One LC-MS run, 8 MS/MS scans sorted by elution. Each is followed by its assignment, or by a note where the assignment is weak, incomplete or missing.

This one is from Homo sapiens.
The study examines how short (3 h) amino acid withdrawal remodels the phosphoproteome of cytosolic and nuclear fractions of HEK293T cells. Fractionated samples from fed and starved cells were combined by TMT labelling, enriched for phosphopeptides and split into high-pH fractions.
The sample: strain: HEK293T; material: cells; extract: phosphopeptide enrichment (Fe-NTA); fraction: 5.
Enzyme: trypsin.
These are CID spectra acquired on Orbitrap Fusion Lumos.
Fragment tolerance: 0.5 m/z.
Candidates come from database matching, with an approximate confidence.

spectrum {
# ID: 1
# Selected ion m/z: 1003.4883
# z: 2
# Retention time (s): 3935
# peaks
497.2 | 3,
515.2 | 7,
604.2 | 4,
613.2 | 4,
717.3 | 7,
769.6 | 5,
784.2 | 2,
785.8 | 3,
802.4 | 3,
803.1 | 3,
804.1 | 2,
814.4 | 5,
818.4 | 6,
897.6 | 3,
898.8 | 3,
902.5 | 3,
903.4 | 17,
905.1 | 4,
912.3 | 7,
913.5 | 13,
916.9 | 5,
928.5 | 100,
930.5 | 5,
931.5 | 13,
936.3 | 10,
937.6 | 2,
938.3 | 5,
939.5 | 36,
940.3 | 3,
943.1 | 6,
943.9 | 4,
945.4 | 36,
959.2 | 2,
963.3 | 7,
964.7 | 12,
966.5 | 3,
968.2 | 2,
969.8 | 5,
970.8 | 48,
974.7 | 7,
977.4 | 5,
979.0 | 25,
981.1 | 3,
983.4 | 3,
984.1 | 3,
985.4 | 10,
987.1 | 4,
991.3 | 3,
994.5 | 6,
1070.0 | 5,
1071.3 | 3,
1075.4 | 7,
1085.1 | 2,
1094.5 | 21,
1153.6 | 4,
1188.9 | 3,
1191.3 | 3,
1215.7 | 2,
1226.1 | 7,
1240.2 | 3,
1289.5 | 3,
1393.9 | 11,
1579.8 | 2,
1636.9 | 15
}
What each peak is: 515.2 [y5-H3PO4], 604.2 [b4], 613.2 [y5], 814.4 [y8-H3PO4], 818.4 [b6], 903.4 [a7], 912.3 [y8], 913.5 [b7-H2O], 931.5 [b7], 977.4 [y9-H3PO4], 994.5 [parent-H2O++], 1075.4 [y9], 1094.5 [b8], 1289.5 [y11], 1579.8 [y15-H3PO4], 1636.9 [b14-H3PO4]
Peptide call: [+229.1629]-VTSSITIYPSDSSS[+79.9663]PR
Confidence: likely, 75%
Close rivals: [+229.1629]-VTSSITIYPSDS[+79.9663]SSPR (long shot, 10%); [+229.1629]-VTSSITIYPSDSS[+79.9663]SPR (long shot, 10%)
Localization is not certain.
Protein: Leucine zipper protein 1 (LUZP1, Q86V48); Species: Homo sapiens

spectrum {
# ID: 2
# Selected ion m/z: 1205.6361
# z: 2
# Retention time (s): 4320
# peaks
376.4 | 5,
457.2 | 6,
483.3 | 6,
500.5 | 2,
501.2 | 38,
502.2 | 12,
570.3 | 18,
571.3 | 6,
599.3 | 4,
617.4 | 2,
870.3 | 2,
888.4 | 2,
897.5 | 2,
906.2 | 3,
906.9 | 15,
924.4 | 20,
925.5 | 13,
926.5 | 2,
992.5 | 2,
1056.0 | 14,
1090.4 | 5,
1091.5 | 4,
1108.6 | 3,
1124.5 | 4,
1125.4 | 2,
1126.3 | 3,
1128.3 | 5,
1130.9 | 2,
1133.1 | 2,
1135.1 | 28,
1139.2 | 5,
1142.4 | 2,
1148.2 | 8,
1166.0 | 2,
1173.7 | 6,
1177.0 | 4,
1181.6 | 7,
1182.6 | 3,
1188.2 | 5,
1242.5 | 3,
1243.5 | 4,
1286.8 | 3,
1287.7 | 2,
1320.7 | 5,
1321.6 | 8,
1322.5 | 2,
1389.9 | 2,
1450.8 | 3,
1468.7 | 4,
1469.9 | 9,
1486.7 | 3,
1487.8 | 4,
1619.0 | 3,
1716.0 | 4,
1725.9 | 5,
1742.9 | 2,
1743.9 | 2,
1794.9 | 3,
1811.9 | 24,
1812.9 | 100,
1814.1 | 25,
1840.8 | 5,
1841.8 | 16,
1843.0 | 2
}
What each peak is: 376.4 [y1], 501.2 [b3-H3PO4], 502.2 [b3-H3PO4 iso1], 570.3 [y3], 599.3 [b3], 906.9 [y15++], 924.4 [y6], 925.5 [y6 iso1], 992.5 [b8-H3PO4], 1090.4 [b8], 1091.5 [b8 iso1], 1124.5 [y8], 1125.4 [y8 iso1], 1320.7 [y10], 1468.7 [b12-H2O], 1486.7 [b12], 1742.9 [b15-H3PO4], 1743.9 [b15-H3PO4 iso1], 1794.9 [y15-NH3], 1811.9 [y15], 1840.8 [b15]
Peptide call: [+229.1629]-STT[+79.9663]PPPAEPVSLPQEPPK[+229.1629]
Confidence: toss-up, 45%
Close rivals: [+229.1629]-S[+79.9663]TTPPPAEPVSLPQEPPK[+229.1629] (long shot, 30%); [+229.1629]-ST[+79.9663]TPPPAEPVSLPQEPPK[+229.1629] (long shot, 10%)
Localization is not certain.
Protein: Ras GTPase-activating protein-binding protein 2 (G3BP2, Q9UN86); Species: Homo sapiens

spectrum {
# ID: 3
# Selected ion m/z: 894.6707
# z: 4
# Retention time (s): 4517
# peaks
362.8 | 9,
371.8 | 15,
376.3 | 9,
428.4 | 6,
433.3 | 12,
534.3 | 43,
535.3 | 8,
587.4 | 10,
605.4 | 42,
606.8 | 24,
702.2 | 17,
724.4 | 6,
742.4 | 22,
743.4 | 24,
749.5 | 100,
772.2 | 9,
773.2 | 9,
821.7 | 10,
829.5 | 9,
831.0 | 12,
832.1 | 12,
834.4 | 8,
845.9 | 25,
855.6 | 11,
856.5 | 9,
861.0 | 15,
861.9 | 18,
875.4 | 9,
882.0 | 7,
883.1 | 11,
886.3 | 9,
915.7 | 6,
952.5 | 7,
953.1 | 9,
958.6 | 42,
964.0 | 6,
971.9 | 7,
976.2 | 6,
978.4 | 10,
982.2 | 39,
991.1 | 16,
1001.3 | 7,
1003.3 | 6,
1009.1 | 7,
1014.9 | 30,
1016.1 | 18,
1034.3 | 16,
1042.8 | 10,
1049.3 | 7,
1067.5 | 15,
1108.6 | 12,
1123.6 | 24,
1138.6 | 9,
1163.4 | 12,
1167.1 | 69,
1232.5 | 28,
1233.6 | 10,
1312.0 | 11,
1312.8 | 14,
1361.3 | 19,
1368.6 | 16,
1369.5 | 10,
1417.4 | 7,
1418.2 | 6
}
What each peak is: 371.8 [y5++], 376.3 [y1], 428.4 [y6++], 433.3 [y2], 534.3 [y3], 535.3 [y3 iso1], 587.4 [b3], 605.4 [y4], 606.8 [y12+++], 702.2 [b4], 724.4 [y5-H2O], 742.4 [y5], 749.5 [y16+++], 831.0 [b13-H3PO4++], 855.6 [y6], 978.4 [b6], 982.2 [b22-H3PO4+++], 1014.9 [b22+++], 1067.5 [b24+++], 1123.6 [y16++], 1138.6 [b16-H3PO4++], 1163.4 [b8], 1232.5 [b9-H3PO4], 1233.6 [b9-H3PO4 iso1], 1312.0 [b19-H3PO4++], 1361.3 [b19++], 1368.6 [b20-H3PO4++], 1417.4 [b20++]
Peptide call: [+229.1629]-DEIDEFANS[+79.9663]PSEDK[+229.1629]EESMEIHATGK[+229.1629]
Confidence: very likely, 85%
Close rivals: [+229.1629]-DEIDEFANSPS[+79.9663]EDK[+229.1629]EESMEIHATGK[+229.1629] (long shot, 10%)
Localization is not certain.
Monoisotopic mass: 3574.6631 Da; Protein: Chromodomain-helicase-DNA-binding protein 7 (CHD7, Q9P2D1); Species: Homo sapiens

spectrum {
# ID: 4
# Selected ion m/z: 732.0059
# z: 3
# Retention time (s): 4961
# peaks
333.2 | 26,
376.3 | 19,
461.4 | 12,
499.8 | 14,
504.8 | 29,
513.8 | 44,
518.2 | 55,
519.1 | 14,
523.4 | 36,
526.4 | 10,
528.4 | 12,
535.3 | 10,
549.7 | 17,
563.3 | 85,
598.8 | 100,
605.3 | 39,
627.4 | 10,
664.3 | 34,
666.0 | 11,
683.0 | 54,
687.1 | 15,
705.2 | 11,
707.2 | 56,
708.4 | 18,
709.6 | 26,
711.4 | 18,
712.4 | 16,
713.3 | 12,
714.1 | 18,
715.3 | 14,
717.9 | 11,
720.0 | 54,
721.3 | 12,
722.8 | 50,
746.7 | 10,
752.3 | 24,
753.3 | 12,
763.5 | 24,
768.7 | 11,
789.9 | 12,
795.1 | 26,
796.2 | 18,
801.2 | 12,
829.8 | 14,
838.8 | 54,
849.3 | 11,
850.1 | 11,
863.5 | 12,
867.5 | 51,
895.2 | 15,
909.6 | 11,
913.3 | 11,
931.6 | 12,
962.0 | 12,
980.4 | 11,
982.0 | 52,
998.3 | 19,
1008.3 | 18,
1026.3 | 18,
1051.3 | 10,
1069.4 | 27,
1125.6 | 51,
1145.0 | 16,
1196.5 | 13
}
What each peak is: 333.2 [y3], 461.4 [y4], 499.8 [y9++], 518.2 [y5], 519.1 [y5 iso1], 535.3 [y10++], 598.8 [b9++], 605.3 [y6], 664.3 [b10++], 746.7 [b12-H3PO4++], 752.3 [y7], 753.3 [y7 iso1], 789.9 [b13-H3PO4++], 838.8 [b13++], 849.3 [y8-H2O], 867.5 [b14++ or y8], 913.3 [b6], 931.6 [b15++], 982.0 [b16++], 998.3 [y9], 1026.3 [b7], 1069.4 [y10], 1125.6 [b8], 1196.5 [b9]
Peptide call: [+229.1629]-SVS[+79.9663]ENSLVAMDFSGQTGR
Confidence: likely, 70%
Close rivals: [+229.1629]-S[+79.9663]VSENSLVAMDFSGQTGR (long shot, 20%); [+229.1629]-SVSENS[+79.9663]LVAMDFSGQTGR (long shot, 5%)
Localization is not certain.
Protein: Growth factor receptor-bound protein 10 (GRB10, Q13322); Species: Homo sapiens

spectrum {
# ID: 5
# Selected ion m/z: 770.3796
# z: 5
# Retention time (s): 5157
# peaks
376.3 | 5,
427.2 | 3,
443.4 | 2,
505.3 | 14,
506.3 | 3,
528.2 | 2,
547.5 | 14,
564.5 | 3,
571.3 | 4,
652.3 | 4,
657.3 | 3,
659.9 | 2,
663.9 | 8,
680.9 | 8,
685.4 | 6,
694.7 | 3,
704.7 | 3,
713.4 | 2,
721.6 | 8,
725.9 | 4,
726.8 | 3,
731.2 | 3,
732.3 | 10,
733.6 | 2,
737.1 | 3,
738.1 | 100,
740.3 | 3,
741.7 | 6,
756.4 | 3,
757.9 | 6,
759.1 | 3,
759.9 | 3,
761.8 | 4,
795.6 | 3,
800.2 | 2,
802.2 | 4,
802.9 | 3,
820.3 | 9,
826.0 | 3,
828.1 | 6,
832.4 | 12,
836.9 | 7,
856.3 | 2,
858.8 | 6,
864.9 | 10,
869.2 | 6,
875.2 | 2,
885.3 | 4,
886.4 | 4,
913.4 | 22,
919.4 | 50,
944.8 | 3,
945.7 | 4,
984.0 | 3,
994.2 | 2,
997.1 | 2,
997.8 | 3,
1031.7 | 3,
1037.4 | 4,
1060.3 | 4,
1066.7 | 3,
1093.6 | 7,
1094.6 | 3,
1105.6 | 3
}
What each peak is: 376.3 [y1], 505.3 [y2], 506.3 [y2 iso1], 528.2 [b3], 547.5 [y7++], 652.3 [y3], 756.4 [b5], 820.3 [y10++], 832.4 [y18-H3PO4+++], 864.9 [y18+++], 919.4 [b20+++], 1093.6 [y7], 1094.6 [y7 iso1]
Peptide call: [+229.1629]-NSPLDELEEGEIRS[+79.9663]DSETSK[+229.1629]PQESFEK[+229.1629]
Confidence: toss-up, 45%
Close rivals: [+229.1629]-NSPLDELEEGEIRSDS[+79.9663]ETSK[+229.1629]PQESFEK[+229.1629] (long shot, 30%); [+229.1629]-NSPLDELEEGEIRSDSETS[+79.9663]K[+229.1629]PQESFEK[+229.1629] (long shot, 15%); [+229.1629]-NSPLDELEEGEIRSDSET[+79.9663]SK[+229.1629]PQESFEK[+229.1629] (long shot, 5%)
Localization is not certain.
Protein: CASP8-associated protein 2 (CASP8AP2, Q9UKL3); Species: Homo sapiens

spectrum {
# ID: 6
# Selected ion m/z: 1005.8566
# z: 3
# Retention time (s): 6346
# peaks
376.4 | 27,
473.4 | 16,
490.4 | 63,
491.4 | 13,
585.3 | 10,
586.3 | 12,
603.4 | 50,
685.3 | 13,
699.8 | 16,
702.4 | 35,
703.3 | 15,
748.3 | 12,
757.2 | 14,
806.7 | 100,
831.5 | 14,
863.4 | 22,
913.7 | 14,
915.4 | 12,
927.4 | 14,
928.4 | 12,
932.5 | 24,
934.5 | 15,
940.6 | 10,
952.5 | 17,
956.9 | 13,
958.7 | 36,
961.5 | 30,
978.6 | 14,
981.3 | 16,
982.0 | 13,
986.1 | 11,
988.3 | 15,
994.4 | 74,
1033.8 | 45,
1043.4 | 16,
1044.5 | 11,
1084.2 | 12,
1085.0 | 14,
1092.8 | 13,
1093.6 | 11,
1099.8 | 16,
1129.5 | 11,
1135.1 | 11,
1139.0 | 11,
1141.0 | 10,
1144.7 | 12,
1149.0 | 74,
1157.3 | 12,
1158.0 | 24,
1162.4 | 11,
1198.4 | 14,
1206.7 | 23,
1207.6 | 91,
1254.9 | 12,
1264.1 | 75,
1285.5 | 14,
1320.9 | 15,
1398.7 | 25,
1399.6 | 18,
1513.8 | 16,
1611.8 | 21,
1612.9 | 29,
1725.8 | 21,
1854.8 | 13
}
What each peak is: 376.4 [y1], 473.4 [y2-NH3], 490.4 [y2], 491.4 [y2 iso1], 603.4 [y3], 702.4 [y4], 703.3 [y4 iso1], 757.2 [b11++ or b12-H3PO4++], 806.7 [b12++], 831.5 [y5], 863.4 [b13++], 927.4 [b6 or b14++], 932.5 [y6], 994.4 [y15++], 1033.8 [b16-H2O++], 1084.2 [b17-H2O++], 1144.7 [y8-H2O], 1158.0 [b19-H3PO4++ or b18++], 1162.4 [y8], 1254.9 [b20-H2O++], 1264.1 [b20++], 1285.5 [b9], 1320.9 [b21++], 1398.7 [b10], 1399.6 [b10 iso1], 1513.8 [b12-H3PO4], 1611.8 [b12]
Peptide call: [+229.1629]-LTQTS[+79.9663]STEQLNVLETETEVLNK[+229.1629]
Confidence: long shot, 25%
Close rivals: [+229.1629]-LTQTSST[+79.9663]EQLNVLETETEVLNK[+229.1629] (long shot, 20%); [+229.1629]-LTQT[+79.9663]SSTEQLNVLETETEVLNK[+229.1629] (long shot, 20%); [+229.1629]-LT[+79.9663]QTSSTEQLNVLETETEVLNK[+229.1629] (long shot, 20%)
Localization is not certain.
Protein: WD repeat-containing protein 44 (WDR44, Q5JSH3); Species: Homo sapiens

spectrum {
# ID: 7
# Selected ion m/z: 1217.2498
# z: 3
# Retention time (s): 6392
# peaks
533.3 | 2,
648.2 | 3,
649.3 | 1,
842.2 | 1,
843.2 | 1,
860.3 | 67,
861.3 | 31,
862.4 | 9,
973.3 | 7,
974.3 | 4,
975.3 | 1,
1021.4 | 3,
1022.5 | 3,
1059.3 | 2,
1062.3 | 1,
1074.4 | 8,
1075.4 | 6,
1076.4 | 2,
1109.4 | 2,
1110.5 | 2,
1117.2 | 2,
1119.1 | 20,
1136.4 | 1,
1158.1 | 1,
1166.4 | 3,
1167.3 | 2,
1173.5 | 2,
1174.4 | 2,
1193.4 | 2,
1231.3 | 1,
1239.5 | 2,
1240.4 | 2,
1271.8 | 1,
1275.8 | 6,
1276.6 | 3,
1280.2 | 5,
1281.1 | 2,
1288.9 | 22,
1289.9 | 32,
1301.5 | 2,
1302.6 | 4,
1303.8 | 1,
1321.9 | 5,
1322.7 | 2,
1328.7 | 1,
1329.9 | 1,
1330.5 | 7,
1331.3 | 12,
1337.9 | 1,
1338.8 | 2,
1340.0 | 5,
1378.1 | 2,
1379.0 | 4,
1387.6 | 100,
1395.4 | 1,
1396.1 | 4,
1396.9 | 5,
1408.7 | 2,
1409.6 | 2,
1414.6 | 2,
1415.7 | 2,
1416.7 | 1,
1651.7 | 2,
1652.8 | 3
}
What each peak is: 648.2 [y5], 649.3 [y5 iso1], 860.3 [y7], 861.3 [y7 iso1], 973.3 [y8], 974.3 [y8 iso1], 1021.4 [b7], 1074.4 [y9], 1075.4 [y9 iso1], 1288.9 [b22++], 1289.9 [b23-H3PO4++], 1301.5 [y11], 1414.6 [y12], 1415.7 [y12 iso1]
Peptide call: [+229.1629]-INSS[+79.9663]PNVNTTASGVEDLNIIQVTIPDDDNER
Confidence: toss-up, 55%
Close rivals: [+229.1629]-INS[+79.9663]SPNVNTTASGVEDLNIIQVTIPDDDNER (long shot, 15%); [+229.1629]-INSSPNVNTTAS[+79.9663]GVEDLNIIQVTIPDDDNER (long shot, 10%)
Localization is not certain.

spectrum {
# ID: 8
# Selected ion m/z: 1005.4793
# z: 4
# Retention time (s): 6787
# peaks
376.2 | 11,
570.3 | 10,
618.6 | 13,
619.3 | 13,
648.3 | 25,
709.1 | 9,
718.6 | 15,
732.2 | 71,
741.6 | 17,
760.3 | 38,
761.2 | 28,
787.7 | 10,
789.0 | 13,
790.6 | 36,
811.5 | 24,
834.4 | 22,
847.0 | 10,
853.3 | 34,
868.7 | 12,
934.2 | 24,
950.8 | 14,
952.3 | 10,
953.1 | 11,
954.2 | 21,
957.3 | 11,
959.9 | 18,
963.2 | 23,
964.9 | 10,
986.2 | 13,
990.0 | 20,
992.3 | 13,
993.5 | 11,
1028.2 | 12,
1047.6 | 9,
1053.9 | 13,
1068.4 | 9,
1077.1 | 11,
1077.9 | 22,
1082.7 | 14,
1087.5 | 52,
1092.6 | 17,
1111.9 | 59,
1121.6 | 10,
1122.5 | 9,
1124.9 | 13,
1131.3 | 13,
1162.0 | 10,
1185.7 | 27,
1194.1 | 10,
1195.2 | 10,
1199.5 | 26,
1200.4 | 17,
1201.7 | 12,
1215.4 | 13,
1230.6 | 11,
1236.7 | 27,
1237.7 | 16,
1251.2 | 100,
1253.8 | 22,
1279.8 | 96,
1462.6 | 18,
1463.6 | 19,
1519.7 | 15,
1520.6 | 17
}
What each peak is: 570.3 [y9++], 732.2 [y12++], 760.3 [y13++], 934.2 [y16++], 992.3 [b15++ or y8-H2O], 993.5 [y8-NH3], 1028.2 [b17-H3PO4++], 1077.1 [b17++], 1111.9 [b18-H2O++ or b18-NH3++], 1194.1 [b19++], 1236.7 [y10], 1237.7 [y10 iso1], 1462.6 [y12], 1463.6 [y12 iso1], 1519.7 [y13], 1520.6 [y13 iso1]
Peptide call: [+229.1629]-AQDEIPALS[+79.9663]VSRPQT[+79.9663]GLSFLGPEPEDLEDLYSR
Confidence: long shot, 25%
Close rivals: [+229.1629]-AQDEIPALS[+79.9663]VS[+79.9663]RPQTGLSFLGPEPEDLEDLYSR (long shot, 20%); [+229.1629]-AQDEIPALSVS[+79.9663]RPQT[+79.9663]GLSFLGPEPEDLEDLYSR (long shot, 20%); [+229.1629]-AQDEIPALS[+79.9663]VSRPQTGLS[+79.9663]FLGPEPEDLEDLYSR (long shot, 10%)
Localization is not certain.